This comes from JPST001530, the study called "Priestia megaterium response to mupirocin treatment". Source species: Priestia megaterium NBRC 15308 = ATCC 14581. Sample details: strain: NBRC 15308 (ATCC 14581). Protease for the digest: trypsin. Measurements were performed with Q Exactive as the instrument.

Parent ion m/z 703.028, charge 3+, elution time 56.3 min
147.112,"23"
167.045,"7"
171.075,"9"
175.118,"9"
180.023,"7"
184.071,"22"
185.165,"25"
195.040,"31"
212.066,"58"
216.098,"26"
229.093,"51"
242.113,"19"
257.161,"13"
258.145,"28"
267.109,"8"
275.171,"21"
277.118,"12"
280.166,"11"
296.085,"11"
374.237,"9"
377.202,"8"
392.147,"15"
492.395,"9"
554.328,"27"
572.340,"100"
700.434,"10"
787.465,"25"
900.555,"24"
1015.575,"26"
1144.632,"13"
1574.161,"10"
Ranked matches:
1. NNTSAITNFEDLSKPTVQK - 0.99
Mods: none
Formula: C90H147N25O33
Bonds covered: 9 of 18
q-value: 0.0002
Protein match: Molybdate ABC transporter, periplasmic molybdate-binding protein (modA, A0A0B6AUR2)
Order not fixed by the main ion series: T3-E10, P15-T16
Fragment ions: y5 at 572.340, b2-NH3 at 212.066, b2 at 229.093, y2-NH3 at 258.145, y5-H2O at 554.328, int(NT) at 216.098, y9 at 1015.575, y7 at 787.465, y8 at 900.555, y1 at 147.112, y2 at 275.171, int(FED) at 392.147, y2-H2O at 257.161, int(FE) at 277.118, y6 at 700.434, y3 at 374.237